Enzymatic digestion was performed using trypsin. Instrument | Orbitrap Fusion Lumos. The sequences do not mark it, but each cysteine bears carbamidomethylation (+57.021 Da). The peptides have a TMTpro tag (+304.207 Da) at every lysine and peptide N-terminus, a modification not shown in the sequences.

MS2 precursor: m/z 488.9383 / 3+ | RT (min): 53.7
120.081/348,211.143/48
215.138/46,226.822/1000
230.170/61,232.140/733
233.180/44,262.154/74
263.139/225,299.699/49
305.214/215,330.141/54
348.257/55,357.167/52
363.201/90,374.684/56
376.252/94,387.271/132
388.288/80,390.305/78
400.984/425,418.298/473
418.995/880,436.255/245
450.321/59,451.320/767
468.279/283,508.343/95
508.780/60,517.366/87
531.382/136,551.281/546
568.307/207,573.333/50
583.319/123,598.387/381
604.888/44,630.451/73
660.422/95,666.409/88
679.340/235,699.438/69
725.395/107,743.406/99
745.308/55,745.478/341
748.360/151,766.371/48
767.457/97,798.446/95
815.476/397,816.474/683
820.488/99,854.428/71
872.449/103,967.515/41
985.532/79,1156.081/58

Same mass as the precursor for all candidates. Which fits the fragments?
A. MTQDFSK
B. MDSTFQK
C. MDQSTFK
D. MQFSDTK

MDQSTFK, candidate C. Matched b and y fragment ions: 2 for A, 3 for B, 8 for C and 2 for D.

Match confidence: almost certain
Explained peaks: 120.081 [Imm-F] | 299.699 [y2^2] | 305.214 [cleaved tag] | 436.255 [b1] | 451.320 [y1] | 551.281 [b2] | 598.387 [y2] | 679.340 [b3] | 699.438 [y3] | 748.360 [b4-H2O] | 766.371 [b4]